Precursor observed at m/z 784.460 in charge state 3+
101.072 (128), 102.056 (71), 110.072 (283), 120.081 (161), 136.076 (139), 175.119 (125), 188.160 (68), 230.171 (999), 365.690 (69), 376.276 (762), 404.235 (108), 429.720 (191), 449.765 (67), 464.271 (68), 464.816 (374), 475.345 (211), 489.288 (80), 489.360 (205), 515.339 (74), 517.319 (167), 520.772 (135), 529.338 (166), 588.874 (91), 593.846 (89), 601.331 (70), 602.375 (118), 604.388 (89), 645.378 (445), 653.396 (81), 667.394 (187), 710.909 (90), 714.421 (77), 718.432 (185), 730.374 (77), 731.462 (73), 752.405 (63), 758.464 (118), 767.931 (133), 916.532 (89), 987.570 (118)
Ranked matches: {"(tmt)-LK(tmt)IDEFESNVNEVK(tmt)": "90%"}
Modifications: a TMT 6/10/11-plex tag on the N-terminus, a TMT 6/10/11-plex tag on K2 and a TMT 6/10/11-plex tag on K14 | Molecular formula: C97[13C]12H178N21[15N]3O32 | Intensity explained: 50% | Protein: Voltage-dependent L-type calcium channel subunit alpha-1S (Cacna1s, Q02789) | Location: 720-733
Annotated peaks:
101.072 128 ?
102.056 71 Imm-E
110.072 283 ?
120.081 161 Imm-F
136.076 139 ?
175.119 125 ?
188.160 68 ?
230.171 999 whole tag
365.690 69 ?
376.276 762 y1
404.235 108 ?
429.720 191 ?
449.765 67 ?
464.271 68 ?
464.816 374 b4^2
475.345 211 y2
489.288 80 ?
489.360 205 ?
515.339 74 ?
517.319 167 ?
520.772 135 ?
529.338 166 b5^2
588.874 91 ?
593.846 89 ?
601.331 70 ?
602.375 118 ?
604.388 89 y3
645.378 445 ?
653.396 81 ?
667.394 187 b7^2
710.909 90 b8^2
714.421 77 ?
718.432 185 y4
730.374 77 ?
731.462 73 ?
752.405 63 ?
758.464 118 ?
767.931 133 b9^2
916.532 89 ?
987.570 118 ?
Probably co-isolated: (tmt)-SSIQITGALEDQM(ox)NQLK(tmt) (3+, m/z 784.10): b2 404.235, y2 489.360, b3 517.319, b4 645.378, y4 731.462, b5 758.464, b7 916.532, b8 987.570

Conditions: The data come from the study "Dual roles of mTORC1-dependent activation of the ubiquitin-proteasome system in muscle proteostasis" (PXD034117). The sample was prepared from Mus musculus. Sample conditions: material: skeletal muscle. Proteins were subjected to digestion with trypsin. Mass spectrometer used: Q Exactive HF.